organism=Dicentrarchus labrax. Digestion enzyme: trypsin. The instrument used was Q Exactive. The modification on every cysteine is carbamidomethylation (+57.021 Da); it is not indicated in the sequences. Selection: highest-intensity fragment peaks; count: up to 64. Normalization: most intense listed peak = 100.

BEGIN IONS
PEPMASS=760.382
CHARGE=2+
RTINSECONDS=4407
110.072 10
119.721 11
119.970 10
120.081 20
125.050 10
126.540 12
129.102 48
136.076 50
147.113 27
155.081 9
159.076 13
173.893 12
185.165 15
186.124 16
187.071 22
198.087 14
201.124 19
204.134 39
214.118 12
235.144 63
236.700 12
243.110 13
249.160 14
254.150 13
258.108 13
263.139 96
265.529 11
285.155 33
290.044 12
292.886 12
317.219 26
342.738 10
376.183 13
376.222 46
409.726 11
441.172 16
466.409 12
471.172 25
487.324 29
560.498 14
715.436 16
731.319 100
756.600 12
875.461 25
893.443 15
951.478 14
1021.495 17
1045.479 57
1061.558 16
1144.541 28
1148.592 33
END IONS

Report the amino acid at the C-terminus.
The residue is lysine (K).

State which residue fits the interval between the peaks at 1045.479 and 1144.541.
The residue mass of valine (V) is 99.068, which matches the gap of 99.062.

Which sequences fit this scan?
VYLVGGSIPEEDGGK (85%)

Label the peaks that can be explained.
129.102: y1-H2O; 136.076: Y immonium; 147.113: y1; 186.124: y2-H2O; 201.124: int. SI; 204.134: y2; 214.118: int. VGG; 235.144: a2; 263.139: b2; 376.183: y4; 376.222: b3; 471.172: int. PEED; 731.319: y7; 1045.479: y11; 1144.541: y12

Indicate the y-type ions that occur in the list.
y1, y2, y4, y7, y11 and y12.